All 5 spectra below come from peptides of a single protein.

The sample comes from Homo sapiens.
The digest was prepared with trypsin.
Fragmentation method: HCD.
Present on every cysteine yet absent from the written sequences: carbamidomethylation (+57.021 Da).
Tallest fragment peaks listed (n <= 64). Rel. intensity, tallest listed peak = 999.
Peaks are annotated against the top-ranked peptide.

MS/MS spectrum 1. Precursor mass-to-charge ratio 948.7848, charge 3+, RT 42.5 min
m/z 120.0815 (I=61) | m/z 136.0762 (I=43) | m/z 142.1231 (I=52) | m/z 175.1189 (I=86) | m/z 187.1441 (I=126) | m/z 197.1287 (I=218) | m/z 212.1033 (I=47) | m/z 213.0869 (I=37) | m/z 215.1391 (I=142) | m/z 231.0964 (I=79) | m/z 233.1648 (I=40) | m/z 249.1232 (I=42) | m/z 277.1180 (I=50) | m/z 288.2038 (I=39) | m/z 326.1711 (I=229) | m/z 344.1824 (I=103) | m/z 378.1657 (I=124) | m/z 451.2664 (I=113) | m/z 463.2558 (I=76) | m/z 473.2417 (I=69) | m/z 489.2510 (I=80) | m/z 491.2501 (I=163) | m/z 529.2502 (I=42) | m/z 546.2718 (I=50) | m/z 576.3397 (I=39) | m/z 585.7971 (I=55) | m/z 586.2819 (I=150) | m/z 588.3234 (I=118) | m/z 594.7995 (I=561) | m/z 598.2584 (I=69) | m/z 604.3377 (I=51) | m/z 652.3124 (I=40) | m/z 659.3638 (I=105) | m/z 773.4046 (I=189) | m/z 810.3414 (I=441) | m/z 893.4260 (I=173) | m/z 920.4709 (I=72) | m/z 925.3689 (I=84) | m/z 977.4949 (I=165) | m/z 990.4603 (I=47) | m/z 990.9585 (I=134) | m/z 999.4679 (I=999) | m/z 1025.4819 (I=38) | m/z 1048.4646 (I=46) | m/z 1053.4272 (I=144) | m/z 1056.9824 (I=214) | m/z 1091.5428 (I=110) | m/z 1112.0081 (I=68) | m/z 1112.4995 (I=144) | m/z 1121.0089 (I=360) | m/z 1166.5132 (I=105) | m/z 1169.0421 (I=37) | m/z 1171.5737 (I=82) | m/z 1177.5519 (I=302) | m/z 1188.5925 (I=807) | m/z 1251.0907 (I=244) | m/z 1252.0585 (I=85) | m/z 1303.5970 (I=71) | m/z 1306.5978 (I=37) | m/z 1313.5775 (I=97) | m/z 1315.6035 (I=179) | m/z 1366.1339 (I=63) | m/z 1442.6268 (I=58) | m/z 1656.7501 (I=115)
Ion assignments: 175.1189 (y_1), 288.2038 (y_2), 451.2664 (y_3), 588.3234 (y_4), 659.3638 (y_5), 773.4046 (y_6), 920.4709 (y_7), 977.4949 (y_8), 489.2510 (y_8 2+), 1091.5428 (y_9), 546.2718 (y_9 2+), 1188.5925 (y_10), 594.7995 (y_10 2+), 652.3124 (y_11 2+), 893.4260 (y_14 2+), 999.4679 (y_16 2+), 1056.9824 (y_17 2+), 1121.0089 (y_18 2+), 1177.5519 (y_19 2+), 1251.0907 (y_20 2+), 1315.6035 (y_21 2+), 1366.1339 (y_22 2+), 215.1391 (b_2), 344.1824 (b_3), 491.2501 (b_4), 604.3377 (b_5), 1656.7501 (b_13), 1171.5737 (y_10-NH3), 586.2819 (y_10-NH3 2+), 990.4603 (y_16-H2O 2+), 990.9585 (y_16-NH3 2+), 1048.4646 (y_17-NH3 2+), 1112.0081 (y_18-H2O 2+), 1112.4995 (y_18-NH3 2+), 1169.0421 (y_19-NH3 2+), 1306.5978 (y_21-H2O 2+), 197.1287 (b_2-H2O), 326.1711 (b_3-H2O), 473.2417 (b_4-H2O), 187.1441 (a_2), 463.2558 (a_4), 576.3397 (a_5), 212.1033 (internal PN), 213.0869 (internal DP), 231.0964 (internal TE), 249.1232 (internal EF-CO), 277.1180 (internal EF), 378.1657 (internal TEF), 598.2584 (internal DRYY), 810.3414 (internal PDRYYD), 120.0815 (imm F), 136.0762 (imm Y)
Leading candidate: LTEFLQDPDRYYDPNGFNAHYLR
ID confidence: very high

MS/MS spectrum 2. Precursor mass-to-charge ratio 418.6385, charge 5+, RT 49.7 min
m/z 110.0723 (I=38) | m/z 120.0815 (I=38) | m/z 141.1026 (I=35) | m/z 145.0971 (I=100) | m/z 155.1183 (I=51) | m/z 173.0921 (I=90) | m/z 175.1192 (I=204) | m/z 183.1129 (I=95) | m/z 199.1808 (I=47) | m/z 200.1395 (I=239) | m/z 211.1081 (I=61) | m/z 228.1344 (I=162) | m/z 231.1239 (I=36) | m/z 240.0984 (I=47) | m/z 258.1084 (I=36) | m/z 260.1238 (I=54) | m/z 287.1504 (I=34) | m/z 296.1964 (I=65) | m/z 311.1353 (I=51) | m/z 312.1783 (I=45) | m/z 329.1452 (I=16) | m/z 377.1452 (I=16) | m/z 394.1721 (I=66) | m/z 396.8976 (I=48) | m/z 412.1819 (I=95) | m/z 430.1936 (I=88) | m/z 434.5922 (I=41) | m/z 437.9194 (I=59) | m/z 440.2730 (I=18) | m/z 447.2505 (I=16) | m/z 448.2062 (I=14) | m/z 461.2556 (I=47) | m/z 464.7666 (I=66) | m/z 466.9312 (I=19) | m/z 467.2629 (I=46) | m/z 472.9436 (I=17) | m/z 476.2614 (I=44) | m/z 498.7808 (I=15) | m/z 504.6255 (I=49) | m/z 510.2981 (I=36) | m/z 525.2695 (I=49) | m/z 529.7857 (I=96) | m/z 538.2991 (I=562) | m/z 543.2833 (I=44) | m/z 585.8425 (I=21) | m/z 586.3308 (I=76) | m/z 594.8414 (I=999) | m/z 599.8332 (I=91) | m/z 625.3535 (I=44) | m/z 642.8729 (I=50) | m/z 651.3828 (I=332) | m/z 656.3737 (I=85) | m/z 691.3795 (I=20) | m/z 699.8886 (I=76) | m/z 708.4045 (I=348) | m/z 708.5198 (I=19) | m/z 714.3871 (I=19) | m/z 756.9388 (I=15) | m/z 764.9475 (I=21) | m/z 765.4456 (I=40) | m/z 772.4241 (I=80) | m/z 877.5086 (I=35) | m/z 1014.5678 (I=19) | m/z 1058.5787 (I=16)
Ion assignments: 175.1192 (y_1), 312.1783 (y_2), 440.2730 (y_3), 625.3535 (y_5), 772.4241 (y_6), 464.7666 (y_7 2+), 538.2991 (y_8 2+), 594.8414 (y_9 2+), 396.8976 (y_9 3+), 651.3828 (y_10 2+), 434.5922 (y_10 3+), 708.4045 (y_11 2+), 764.9475 (y_12 2+), 510.2981 (y_12 3+), 173.0921 (b_2), 260.1238 (b_3), 448.2062 (b_5), 529.7857 (y_8-NH3 2+), 586.3308 (y_9-NH3 2+), 642.8729 (y_10-NH3 2+), 699.8886 (y_11-NH3 2+), 329.1452 (b_4-H2O), 430.1936 (b_5-H2O), 543.2833 (b_6-H2O), 145.0971 (a_2), 200.1395 (internal LN-CO), 228.1344 (internal LN), 110.0723 (imm H), 120.0815 (imm F)
Leading candidate: TASSTLLNILFRFGQKHR
ID confidence: very high

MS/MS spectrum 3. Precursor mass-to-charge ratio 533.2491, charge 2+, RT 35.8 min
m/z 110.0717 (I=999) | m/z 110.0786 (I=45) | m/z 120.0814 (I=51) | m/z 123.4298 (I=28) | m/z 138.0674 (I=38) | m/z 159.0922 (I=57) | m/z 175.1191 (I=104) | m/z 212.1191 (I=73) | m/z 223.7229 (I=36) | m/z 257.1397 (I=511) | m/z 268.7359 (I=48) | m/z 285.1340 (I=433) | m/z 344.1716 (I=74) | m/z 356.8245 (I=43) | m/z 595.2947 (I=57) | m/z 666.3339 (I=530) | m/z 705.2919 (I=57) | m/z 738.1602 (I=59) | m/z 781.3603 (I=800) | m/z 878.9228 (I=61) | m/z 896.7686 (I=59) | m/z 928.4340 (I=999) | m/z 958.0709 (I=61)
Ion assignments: 175.1191 (y_1), 595.2947 (y_4), 666.3339 (y_5), 781.3603 (y_6), 928.4340 (y_7), 285.1340 (b_2), 705.2919 (b_6), 344.1716 (y_2-NH3), 257.1397 (a_2), 110.0717 (imm H), 120.0814 (imm F), 159.0922 (imm W)
Leading candidate: HFN[Deamidated]ASFWR
ID confidence: very high

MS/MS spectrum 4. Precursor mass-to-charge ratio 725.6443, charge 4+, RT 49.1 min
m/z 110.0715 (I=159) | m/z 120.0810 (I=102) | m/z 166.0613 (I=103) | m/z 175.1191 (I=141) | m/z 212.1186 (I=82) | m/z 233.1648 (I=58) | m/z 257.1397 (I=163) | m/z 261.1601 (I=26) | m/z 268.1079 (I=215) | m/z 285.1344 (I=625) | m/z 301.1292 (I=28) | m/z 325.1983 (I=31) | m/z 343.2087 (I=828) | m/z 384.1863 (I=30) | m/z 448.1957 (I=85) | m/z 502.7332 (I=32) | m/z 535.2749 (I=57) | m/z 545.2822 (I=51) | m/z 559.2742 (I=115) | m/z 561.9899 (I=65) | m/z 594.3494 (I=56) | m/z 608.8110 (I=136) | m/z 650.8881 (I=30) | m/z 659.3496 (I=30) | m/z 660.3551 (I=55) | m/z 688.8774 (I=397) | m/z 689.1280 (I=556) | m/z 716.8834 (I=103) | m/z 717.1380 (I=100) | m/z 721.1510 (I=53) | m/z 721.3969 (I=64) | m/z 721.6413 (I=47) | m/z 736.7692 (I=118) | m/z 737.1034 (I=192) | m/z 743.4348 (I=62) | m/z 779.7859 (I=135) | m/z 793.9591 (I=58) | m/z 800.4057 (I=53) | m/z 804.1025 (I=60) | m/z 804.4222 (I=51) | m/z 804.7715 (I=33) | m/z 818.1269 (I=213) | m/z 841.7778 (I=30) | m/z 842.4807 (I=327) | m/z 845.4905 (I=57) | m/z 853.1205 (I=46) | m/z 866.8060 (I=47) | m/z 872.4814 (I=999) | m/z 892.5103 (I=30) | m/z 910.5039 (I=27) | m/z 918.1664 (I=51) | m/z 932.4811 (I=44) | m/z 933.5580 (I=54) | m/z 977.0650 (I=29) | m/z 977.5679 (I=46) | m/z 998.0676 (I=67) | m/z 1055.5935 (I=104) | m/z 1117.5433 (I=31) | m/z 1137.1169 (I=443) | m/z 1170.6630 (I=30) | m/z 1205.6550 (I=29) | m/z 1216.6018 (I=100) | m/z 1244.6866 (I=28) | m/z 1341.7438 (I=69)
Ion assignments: 175.1191 (y_1), 343.2087 (y_3), 594.3494 (y_10 2+), 650.8881 (y_11 2+), 743.4348 (y_13 2+), 793.9591 (y_14 2+), 842.4807 (y_15 2+), 561.9899 (y_15 3+), 977.0650 (y_18 2+), 736.7692 (y_20 3+), 779.7859 (y_21 3+), 818.1269 (y_22 3+), 872.4814 (y_23 3+), 918.1664 (y_24 3+), 688.8774 (y_24 4+), 285.1344 (b_2), 448.1957 (b_3), 502.7332 (b_8 2+), 1117.5433 (b_9), 559.2742 (b_9 2+), 1216.6018 (b_10), 608.8110 (b_10 2+), 800.4057 (b_14 2+), 853.1205 (b_22 3+), 325.1983 (y_3-H2O), 910.5039 (y_8-NH3), 1170.6630 (y_10-NH3), 257.1397 (a_2), 233.1648 (internal IF-CO), 261.1601 (internal IF), 301.1292 (internal HY), 384.1863 (internal PTNA), 110.0715 (imm H), 120.0810 (imm F), 689.1280 (y_24 4+ iso1), 737.1034 (y_20 3+ iso1), 977.5679 (y_18 2+ iso1)
Leading candidate: FHYDEVRGLVPTNAIFITVLRDPAR
ID confidence: very high

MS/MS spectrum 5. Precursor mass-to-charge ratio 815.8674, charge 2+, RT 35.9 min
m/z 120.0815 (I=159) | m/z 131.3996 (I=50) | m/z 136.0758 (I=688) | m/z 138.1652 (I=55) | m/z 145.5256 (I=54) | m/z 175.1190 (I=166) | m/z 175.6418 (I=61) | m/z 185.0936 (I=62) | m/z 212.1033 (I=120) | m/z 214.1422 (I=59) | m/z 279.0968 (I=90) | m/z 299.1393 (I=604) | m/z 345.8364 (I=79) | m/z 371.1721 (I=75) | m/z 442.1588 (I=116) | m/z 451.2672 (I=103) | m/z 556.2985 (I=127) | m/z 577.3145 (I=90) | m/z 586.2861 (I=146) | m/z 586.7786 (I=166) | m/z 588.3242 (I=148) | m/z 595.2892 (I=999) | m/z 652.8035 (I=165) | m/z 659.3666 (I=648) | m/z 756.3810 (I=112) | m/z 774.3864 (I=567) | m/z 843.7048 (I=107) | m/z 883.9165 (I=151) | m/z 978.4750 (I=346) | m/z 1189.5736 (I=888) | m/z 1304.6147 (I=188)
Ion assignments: 175.1190 (y_1), 451.2672 (y_3), 588.3242 (y_4), 659.3666 (y_5), 774.3864 (y_6), 978.4750 (y_8), 1189.5736 (y_10), 595.2892 (y_10 2+), 1304.6147 (y_11), 652.8035 (y_11 2+), 442.1588 (b_3), 586.7786 (y_10-NH3 2+), 299.1393 (a_2), 212.1033 (internal PN), 279.0968 (internal YD), 120.0815 (imm F), 136.0758 (imm Y)
Leading candidate: YYDPNGFN[Deamidated]AHYLR
ID confidence: very high

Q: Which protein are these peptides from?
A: Galactosylceramide sulfotransferase (GAL3ST1, Q99999).

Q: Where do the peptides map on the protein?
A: TASSTLLNILFRFGQKHR (86-103), FHYDEVRGLVPTNAIFITVLRDPAR (144-168), LTEFLQDPDRYYDPNGFNAHYLR (193-215), YYDPNGFNAHYLR (203-215), HFNASFWR (310-317).

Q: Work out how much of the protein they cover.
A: They account for 74 of the protein's 423 residues (17%).